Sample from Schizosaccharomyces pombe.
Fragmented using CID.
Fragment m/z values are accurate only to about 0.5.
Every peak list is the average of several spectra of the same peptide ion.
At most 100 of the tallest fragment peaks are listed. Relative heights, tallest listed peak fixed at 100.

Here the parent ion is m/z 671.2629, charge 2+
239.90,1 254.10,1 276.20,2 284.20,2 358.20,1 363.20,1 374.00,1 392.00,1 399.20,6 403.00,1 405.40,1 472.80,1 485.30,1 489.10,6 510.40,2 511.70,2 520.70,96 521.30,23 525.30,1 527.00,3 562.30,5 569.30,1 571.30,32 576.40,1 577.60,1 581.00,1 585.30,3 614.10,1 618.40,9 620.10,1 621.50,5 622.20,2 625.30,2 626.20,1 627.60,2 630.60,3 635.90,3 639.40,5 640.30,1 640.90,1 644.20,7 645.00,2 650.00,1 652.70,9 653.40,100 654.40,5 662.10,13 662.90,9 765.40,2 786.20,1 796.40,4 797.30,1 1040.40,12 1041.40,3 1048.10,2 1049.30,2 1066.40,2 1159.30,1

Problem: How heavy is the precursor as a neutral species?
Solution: That works out to 1340.511 Da: (m/z − 1.00728) × 2.

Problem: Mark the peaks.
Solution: 276.20: y2 +EK; 796.40: y6; 1040.40: y8 +PM(ox); 520.70: y8^2; 571.30: y9^2 +T; 399.20: b4; 511.70: y8-18^2; 562.30: y9-18^2; 284.20: b3-18; 662.10: p-18^2; 797.30: y6 M+1; 1041.40: y8 M+1

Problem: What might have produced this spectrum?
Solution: EATPM(ox)EM(ox)DEEK (0.99)

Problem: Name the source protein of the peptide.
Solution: 26S proteasome regulatory subunit rpn2 (rpn2, O74762), residues 854 to 864.

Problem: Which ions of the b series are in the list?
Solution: b4.